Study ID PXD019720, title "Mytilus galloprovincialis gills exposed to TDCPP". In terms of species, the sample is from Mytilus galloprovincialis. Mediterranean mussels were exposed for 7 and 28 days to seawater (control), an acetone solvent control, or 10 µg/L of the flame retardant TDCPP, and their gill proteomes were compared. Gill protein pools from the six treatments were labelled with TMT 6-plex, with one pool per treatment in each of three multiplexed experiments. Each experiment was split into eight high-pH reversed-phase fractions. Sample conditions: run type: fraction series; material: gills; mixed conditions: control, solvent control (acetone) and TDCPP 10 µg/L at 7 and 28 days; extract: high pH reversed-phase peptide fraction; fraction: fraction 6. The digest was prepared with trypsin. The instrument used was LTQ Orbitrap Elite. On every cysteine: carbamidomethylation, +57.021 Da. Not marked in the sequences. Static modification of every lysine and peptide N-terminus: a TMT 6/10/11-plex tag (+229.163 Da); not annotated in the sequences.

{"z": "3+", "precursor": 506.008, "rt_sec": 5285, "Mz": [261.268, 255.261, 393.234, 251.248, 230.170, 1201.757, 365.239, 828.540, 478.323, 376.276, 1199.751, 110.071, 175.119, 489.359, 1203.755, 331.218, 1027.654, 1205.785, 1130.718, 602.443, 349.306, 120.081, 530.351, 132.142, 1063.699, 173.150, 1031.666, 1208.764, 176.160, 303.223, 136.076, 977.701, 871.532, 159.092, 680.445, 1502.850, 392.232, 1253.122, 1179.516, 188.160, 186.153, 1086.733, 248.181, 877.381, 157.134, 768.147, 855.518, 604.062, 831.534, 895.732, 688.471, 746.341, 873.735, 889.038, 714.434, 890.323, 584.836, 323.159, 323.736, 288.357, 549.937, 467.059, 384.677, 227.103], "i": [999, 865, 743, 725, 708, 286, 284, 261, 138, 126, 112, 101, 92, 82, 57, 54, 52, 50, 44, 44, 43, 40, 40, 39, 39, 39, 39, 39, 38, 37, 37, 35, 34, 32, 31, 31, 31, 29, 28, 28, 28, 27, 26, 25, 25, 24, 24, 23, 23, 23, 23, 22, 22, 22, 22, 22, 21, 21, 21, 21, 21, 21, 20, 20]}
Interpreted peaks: 376.276 [y1+], 489.359 [y2+], 602.443 [y3+], 828.540 [y5+], 331.218 [b1+], 688.471 [b2+], 1027.654 [b5+], 303.223 [a1+], 230.170 [intact tag]
Putative peptide: TKPELLK (probable)
PTMs: only the fixed ones
Elemental formula: C62[13C]12H129N12[15N]3O17
Backbone bonds with an ion: 5 of 6
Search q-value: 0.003
Neutral mass: 1515.002 Da
Order not shown by the fragments: P3-E4